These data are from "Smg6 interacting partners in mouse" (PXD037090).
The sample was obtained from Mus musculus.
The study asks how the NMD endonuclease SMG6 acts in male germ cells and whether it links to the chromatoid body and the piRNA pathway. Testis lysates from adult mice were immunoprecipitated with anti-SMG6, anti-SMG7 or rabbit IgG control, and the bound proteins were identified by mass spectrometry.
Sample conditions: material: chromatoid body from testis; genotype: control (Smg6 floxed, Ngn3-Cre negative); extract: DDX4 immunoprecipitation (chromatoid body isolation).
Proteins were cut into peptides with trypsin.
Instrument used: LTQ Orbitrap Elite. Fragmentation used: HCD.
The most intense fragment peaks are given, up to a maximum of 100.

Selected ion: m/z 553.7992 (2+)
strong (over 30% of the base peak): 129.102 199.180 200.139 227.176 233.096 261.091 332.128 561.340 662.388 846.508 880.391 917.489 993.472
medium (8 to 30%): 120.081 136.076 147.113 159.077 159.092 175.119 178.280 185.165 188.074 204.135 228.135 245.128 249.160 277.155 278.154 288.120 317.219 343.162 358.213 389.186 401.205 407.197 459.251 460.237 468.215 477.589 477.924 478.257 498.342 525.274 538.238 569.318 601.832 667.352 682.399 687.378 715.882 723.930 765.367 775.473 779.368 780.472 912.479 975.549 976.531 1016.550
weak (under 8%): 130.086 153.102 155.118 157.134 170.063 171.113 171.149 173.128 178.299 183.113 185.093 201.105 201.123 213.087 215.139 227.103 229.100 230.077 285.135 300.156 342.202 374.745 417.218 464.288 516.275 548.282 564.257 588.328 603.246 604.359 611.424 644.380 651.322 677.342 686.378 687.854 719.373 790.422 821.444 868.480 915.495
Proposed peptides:
#1 MEAITPFLGK | 0.99
Mods: none
Intensity explained: 33%
Backbone bonds with an ion: 9 of 9
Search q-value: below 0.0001
Protein's organism: Mus musculus
Neutral mass: 1105.584 Da
Order not fixed by the main ion series: none
Peak annotations: {"147.11": "y1", "204.14": "y2", "317.22": "y3", "464.29": "y4", "561.34": "y5", "662.39": "y6", "775.47": "y7", "846.51": "y8", "975.55": "y9", "261.09": "b2", "332.13": "b3", "129.10": "y1-H2O", "130.09": "y1-NH3", "644.38": "y6-H2O", "233.10": "a2", "358.21": "PFL internal", "120.08": "Imm-F"}
Probable second peptide in the scan: ILDNLMEMK, charge 2, m/z 553.78; its peaks: b2 227.18, y2 278.15, b3 342.20, y3 407.20, y4 538.24, y5 651.32, y6 765.37, y7 880.39, y8 993.47